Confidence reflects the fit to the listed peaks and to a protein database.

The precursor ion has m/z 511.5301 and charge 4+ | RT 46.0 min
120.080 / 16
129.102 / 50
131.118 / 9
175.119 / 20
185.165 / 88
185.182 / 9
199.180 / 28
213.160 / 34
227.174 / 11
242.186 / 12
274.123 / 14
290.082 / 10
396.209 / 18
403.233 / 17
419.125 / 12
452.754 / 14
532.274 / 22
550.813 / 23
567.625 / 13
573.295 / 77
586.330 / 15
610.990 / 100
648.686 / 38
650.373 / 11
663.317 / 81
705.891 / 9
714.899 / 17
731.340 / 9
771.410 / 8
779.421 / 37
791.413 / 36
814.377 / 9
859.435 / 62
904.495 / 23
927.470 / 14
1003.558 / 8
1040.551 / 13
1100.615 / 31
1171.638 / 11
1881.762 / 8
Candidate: VLIC[+57.0215]EEKAPVLKMELDR
Estimated confidence: firm, 99%
Elemental formula: C89H155N23O27S2; Precursor error: +0.4 ppm; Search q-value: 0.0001; Neutral mass: 2042.091 Da; Residues the ladder does not order: L15-D16
Interpreted peaks:
- 175.119: y(1)
- 185.165: a(2)
- 199.180: int. LI-CO
- 213.160: b(2)
- 227.174: int. LI
- 242.186: int. LK
- 274.123: int. IC[+57.0215]
- 290.082: int. C[+57.0215]E
- 396.209: y(6)^2
- 403.233: y(3)
- 419.125: int. C[+57.0215]EE
- 452.754: y(7)^2
- 532.274: y(4)
- 550.813: y(9)^2
- 573.295: y(14)^3
- 586.330: y(10)^2
- 610.990: y(15)^3
- 648.686: y(16)^3
- 650.373: y(11)^2
- 663.317: y(5)
- 705.891: y(12)-H2O^2
- 714.899: y(12)^2
- 779.421: y(13)^2
- 791.413: y(6)
- 859.435: y(14)^2
- 904.495: y(7)
- 1003.558: y(8)
- 1040.551: b(9)
- 1100.615: y(9)
- 1171.638: y(10)

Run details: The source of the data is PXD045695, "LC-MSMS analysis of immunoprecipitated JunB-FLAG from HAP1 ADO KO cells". Species of origin: Homo sapiens. The sample: strain: HAP1; material: cells; genotype: ADO knockout, transfected with JUNB-FLAG plasmid; health: chronic myelogenous leukemia derived cell line; treatment: non-targeting control siRNA; dose: 25 nM siRNA; medium: IMDM; extract: JUNB-FLAG immunoprecipitation (Flag-Trap), Arg-C digest. MS2 spectra: HCD, acquired on Orbitrap Eclipse.